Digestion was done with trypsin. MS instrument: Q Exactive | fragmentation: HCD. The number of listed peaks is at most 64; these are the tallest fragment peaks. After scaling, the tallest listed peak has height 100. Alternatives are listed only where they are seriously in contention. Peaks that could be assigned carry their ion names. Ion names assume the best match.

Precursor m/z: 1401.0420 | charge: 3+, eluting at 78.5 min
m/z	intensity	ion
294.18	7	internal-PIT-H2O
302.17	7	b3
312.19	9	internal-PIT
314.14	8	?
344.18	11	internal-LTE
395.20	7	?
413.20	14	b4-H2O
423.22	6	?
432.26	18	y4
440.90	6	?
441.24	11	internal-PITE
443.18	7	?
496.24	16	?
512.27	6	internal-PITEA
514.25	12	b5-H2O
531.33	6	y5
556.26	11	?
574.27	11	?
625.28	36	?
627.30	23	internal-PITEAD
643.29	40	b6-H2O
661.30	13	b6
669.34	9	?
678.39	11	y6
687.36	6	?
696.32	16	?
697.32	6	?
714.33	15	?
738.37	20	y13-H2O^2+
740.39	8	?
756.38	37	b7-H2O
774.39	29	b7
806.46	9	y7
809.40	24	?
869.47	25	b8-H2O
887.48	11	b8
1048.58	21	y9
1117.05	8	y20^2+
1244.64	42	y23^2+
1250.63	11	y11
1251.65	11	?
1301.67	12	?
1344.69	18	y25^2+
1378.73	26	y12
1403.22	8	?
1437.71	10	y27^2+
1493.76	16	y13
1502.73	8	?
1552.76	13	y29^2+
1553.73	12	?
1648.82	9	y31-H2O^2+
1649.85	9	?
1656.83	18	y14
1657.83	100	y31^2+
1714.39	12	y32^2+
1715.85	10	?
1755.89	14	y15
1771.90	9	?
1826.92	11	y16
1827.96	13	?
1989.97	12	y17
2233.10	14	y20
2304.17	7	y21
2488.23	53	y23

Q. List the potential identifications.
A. SLTETELLPITEADSIPSASGVYAVYDKSDELQFVGISR, almost certain